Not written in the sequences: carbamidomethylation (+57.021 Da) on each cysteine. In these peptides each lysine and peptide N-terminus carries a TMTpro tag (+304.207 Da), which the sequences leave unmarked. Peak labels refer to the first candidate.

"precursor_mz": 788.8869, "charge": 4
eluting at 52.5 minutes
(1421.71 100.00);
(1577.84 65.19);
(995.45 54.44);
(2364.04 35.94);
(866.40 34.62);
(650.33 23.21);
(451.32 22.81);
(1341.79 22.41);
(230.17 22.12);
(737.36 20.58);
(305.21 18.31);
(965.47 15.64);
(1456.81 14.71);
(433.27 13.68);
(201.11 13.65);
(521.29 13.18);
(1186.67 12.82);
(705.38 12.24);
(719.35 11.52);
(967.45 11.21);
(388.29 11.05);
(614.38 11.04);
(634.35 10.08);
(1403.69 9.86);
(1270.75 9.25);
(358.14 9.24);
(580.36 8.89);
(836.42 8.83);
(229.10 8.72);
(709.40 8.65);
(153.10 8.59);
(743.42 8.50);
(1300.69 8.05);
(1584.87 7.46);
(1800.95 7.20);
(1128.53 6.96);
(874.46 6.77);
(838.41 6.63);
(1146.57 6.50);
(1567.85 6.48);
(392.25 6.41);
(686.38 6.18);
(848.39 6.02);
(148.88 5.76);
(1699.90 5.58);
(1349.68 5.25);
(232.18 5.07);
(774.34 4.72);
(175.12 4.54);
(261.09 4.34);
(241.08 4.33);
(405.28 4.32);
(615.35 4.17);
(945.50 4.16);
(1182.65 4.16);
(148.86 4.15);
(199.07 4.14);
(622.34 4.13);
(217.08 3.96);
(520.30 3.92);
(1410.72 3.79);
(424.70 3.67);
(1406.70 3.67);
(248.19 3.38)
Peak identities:
451.32: y1+ +K
580.36: y2+ +E
709.40: y3+ +E
1270.75: y5+ +KE
1341.79: y6+ +A
1456.81: y7+ +N(deam)
1584.87: y8+ +Q
1699.90: y9+ +D
1800.95: y10+ +T
392.25: b1+ +S
521.29: b2+ +E
650.33: b3+ +E
737.36: b4+ +S
866.40: b5+ +E
995.45: b6+ +E
1567.85: y8-NH3+
719.35: b4-H2O+
848.39: b5-H2O+
622.34: a3+
838.41: a5+
967.45: a6+
358.14: internal EPM
305.21: intact tag
Best candidate: SEESEEPMETDQN(deam)AKEEEK
P(correct): 0.98
Other possibilities: none
Modified residues: deamidation on N13; Calculated monoisotopic mass: 3151.5172 Da; Precursor error: +0.4 ppm; Share of listed intensity explained: 41%; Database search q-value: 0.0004; Protein match: Heat shock 70 kDa protein 4 (Hspa4, Q61316); Residues: 503-521; Organism: Mus musculus; Measured neutral mass: 3151.518 Da; Residues whose order the peaks leave open: P7-E9, K15-E16

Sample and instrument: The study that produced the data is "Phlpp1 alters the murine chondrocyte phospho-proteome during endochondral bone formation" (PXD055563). The sample comes from Mus musculus. Sample details: material: chondrocytes; extract: total protein (unenriched); fraction: 03. The digestion used trypsin. Instrument: Orbitrap Fusion Lumos.